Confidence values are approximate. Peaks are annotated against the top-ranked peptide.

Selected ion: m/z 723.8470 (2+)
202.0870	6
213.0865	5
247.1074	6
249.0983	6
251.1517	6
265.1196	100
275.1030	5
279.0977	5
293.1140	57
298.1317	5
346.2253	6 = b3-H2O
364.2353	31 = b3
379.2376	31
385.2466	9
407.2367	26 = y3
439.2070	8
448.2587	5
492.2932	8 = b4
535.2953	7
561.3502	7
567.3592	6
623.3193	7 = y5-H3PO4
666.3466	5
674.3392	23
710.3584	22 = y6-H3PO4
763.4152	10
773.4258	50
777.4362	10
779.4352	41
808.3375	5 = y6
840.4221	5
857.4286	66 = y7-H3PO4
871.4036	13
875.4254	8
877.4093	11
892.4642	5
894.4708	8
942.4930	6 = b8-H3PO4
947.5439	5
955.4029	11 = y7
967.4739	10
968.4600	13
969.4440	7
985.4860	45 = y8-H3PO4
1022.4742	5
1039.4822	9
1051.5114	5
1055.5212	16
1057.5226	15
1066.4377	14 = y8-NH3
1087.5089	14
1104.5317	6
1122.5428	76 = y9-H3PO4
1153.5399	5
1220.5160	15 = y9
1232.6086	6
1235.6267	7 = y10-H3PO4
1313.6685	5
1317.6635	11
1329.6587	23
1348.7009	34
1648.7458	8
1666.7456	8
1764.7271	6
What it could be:
  LLHQFSFS(+79.97)PER(+6.02) (confidence 95%)
  LLHQFS(+79.97)FSPER(+6.02) (confidence 5%)
Modifications: phosphorylation on S8 and a heavy SILAC label on R11
Molecular formula: C57[13C]6H94N17O20P
Monoisotopic mass: 1445.6800 Da
Backbone bonds with an ion: 5 of 10
Protein match: Anaphase-promoting complex subunit 2 (ANAPC2, Q9UJX6)
Taxon: Homo sapiens
Observed mass: 1445.679 Da
Order not fixed by the main ion series: S6-S8, P9-R11

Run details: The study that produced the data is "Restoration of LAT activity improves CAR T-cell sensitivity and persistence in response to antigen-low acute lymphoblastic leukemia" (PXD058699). Source species: Homo sapiens. SDS/TCEP lysis, SP3 digestion with Lys-C/trypsin, TiO2 then Fe-NTA phosphopeptide enrichment, high-pH C18 fractionation into 12 concatenated fractions; SILAC (light/medium/heavy) analysed on Q Exactive HF-X. Digested with trypsin. MS/MS acquired on Q Exactive HF-X. Fragment peaks have been charge-reduced to 1+ wherever their charge could be determined.